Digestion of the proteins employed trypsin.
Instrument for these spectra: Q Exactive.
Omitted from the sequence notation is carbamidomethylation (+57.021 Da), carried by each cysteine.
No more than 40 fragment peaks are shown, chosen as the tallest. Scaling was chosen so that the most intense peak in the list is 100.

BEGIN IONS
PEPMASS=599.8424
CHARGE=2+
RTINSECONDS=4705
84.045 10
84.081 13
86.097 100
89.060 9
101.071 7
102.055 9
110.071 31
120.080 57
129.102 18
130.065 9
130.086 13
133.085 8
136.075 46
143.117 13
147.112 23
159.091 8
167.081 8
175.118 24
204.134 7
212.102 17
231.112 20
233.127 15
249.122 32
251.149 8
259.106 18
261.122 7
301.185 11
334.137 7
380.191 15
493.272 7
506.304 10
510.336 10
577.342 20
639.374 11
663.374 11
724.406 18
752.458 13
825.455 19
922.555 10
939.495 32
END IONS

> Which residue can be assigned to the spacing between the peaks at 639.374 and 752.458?
Delta = 113.084; match: leucine or isoleucine (L/I) (residue mass 113.084).

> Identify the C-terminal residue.
K, lysine.

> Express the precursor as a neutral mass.
Evaluating 2 × (m/z − 1.00728) gives 1197.670 Da.

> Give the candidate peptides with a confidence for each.
EFGLLEHLLK
Probability correct: 99%

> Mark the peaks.
84.05 = E-H2O immonium, 84.08 = K-NH3 immonium, 86.10 = L/I immonium, 102.06 = a1, 110.07 = H immonium, 120.08 = F immonium, 129.10 = y1-H2O, 130.09 = y1-NH3, 147.11 = y1, 249.12 = a2, 251.15 = internal HL, 259.11 = b2-H2O, 334.14 = b3, 380.19 = internal LEH, 493.27 = internal LLEH, 510.34 = y4, 639.37 = y5, 752.46 = y6, 922.56 = y8, 939.50 = b8
Probably co-isolated: YPNTFAALFR, 2+, precursor 600.31. Ions: 175.12 = y1, 261.12 = b2, 506.30 = y4, 577.34 = y5, 724.41 = y6, 825.46 = y7